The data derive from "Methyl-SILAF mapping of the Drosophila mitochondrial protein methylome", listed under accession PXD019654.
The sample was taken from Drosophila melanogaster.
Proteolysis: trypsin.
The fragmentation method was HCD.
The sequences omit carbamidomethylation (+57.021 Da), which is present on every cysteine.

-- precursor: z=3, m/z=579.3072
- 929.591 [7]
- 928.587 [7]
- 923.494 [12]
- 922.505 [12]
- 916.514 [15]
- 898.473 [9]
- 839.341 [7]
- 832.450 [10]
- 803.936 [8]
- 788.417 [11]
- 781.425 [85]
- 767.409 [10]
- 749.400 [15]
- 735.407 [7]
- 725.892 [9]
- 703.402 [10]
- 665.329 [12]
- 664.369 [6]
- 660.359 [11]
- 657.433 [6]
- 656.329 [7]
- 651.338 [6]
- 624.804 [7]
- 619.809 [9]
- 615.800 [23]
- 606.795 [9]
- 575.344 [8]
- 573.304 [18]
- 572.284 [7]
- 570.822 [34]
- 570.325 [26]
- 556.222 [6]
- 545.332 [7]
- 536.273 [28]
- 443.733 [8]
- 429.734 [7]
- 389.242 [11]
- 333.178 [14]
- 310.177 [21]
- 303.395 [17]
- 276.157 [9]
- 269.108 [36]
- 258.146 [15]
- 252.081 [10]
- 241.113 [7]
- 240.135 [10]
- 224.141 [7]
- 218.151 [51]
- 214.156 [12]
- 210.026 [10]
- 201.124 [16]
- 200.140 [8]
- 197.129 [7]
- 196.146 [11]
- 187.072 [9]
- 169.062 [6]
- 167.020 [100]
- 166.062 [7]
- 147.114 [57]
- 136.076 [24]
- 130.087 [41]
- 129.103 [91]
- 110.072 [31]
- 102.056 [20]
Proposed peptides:
1. EGVVRPEHEQSVLEK (confidence 99%)
Modified residues: none
Chemical formula: C74H122N22O26
Theoretical neutral mass: 1734.8901 Da
Error: +5.6 ppm
Bond coverage: 11 of 14
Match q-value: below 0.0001
From protein: Probable cytochrome P450 12a5, mitochondrial (Cyp12a5, Q9VE01)
Protein positions: 300-314
Neutral mass: 1734.900 Da
Order taken from the database: V4-E7
Peak annotations:
102.056: a1
110.072: immonium H
129.103: y1-H2O
130.087: y1-NH3
147.114: y1
169.062: b2-H2O
187.072: b2
258.146: a3
276.157: y2
389.242: y3
443.733: b8-H2O 2+
572.284: b10-H2O 2+
573.304: prec-H2O 3+
575.344: y5
615.800: b11-H2O 2+
624.804: b11 2+
665.329: b12-H2O 2+
703.402: y6
725.892: y12 2+
749.400: b7-H2O
767.409: b7
803.936: y14 2+
832.450: y7
Further peaks fit a co-eluting peptide: QLKQDLVDAK, 2+, precursor 579.33. Ions: y2 218.151, y3 333.178, y5 545.332, y6 660.359, y7 788.417, y8 916.514